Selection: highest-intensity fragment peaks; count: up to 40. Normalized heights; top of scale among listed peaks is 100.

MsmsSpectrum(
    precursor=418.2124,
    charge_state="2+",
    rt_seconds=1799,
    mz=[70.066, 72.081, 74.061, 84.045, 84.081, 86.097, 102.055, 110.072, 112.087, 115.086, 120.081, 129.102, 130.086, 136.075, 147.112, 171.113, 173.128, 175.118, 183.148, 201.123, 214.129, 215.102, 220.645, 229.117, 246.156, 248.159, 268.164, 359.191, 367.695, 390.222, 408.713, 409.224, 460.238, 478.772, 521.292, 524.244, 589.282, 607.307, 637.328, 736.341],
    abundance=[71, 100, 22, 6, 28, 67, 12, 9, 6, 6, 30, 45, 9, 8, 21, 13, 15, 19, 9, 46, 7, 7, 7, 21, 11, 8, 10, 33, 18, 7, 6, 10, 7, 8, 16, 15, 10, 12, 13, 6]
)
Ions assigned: 147.112 is y1 +K; 248.159 is y2 +T; 460.238 is y4 +PD; 607.307 is y5 +F; 229.117 is b2 +EV; 129.102 is y1-H2O; 130.086 is y1-NH3; 102.055 is a1; 201.123 is a2; 70.066 is imm(P); 72.081 is imm(V); 74.061 is imm(T); 84.045 is imm(E-H2O); 84.081 is imm(K-NH3); 120.081 is imm(F)
Peptide: EVFPDTK [probable, 95%]
Modified residues: none; Molecular formula: C38H58N8O13; Calculated monoisotopic mass: 834.4123 Da; Precursor mass error: -2.5 ppm; Intensity explained: 56%; Bonds covered: 4 of 6; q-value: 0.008; Protein match: Acid sphingomyelinase-like phosphodiesterase 3b (SMPDL3B, Q92485); Location: 121-127; Measured neutral mass: 834.410 Da; Order taken from the database: E1-V2, P4-D5

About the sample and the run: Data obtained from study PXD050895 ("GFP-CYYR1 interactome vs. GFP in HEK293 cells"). The sample was prepared from Homo sapiens. Conditions of this sample: strain: HEK293; material: cell lysate; extract: GFP-Trap affinity pull-down. Protein cleavage by trypsin. Which instrument and fragmentation? Q Exactive HF-X and HCD.